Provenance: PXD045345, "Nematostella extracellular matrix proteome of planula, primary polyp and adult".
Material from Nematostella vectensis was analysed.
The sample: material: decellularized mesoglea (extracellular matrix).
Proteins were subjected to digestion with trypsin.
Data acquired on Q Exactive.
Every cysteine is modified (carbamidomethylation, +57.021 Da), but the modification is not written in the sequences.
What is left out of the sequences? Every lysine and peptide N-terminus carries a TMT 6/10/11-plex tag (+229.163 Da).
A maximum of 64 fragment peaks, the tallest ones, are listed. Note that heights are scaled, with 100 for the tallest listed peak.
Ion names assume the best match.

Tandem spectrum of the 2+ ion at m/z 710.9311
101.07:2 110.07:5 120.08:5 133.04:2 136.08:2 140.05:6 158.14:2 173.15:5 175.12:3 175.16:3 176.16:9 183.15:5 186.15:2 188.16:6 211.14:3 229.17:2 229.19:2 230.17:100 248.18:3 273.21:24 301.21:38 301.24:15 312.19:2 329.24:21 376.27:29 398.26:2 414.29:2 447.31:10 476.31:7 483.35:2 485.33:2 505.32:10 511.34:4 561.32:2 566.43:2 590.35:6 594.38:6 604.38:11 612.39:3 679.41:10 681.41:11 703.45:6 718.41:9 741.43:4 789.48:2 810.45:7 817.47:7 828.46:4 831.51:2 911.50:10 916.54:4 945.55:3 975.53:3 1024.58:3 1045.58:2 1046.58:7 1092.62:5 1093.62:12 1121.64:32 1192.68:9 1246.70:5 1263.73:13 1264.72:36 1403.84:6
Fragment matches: [(376.27, "y1 +K"), (505.32, "y2 +E"), (604.38, "y3 +V"), (703.45, "y4 +V"), (831.51, "y5 +Q"), (945.55, "y6 +N"), (1092.62, "y7 +F"), (329.24, "b1 +V"), (476.31, "b2 +F"), (590.35, "b3 +N"), (718.41, "b4 +Q"), (817.47, "b5 +V"), (916.54, "b6 +V"), (1045.58, "b7 +E"), (301.24, "a1"), (789.48, "a5"), (101.07, "immonium Q"), (120.08, "immonium F"), (230.17, "cleaved tag")]
What it could be: {"VFNQVVEK": "high, 99%"}
Modified residues: only the fixed ones | Elemental formula: C60[13C]8H111N13[15N]2O17 | Precursor mass error: -1.1 ppm | Bond coverage: 7 of 7 | Source protein: 26S proteasome regulatory subunit RPN3 (NEMVEDRAFT_v1g233482, A7SQQ7) | Observed mass: 1419.848 Da | Stretches of unproven order: none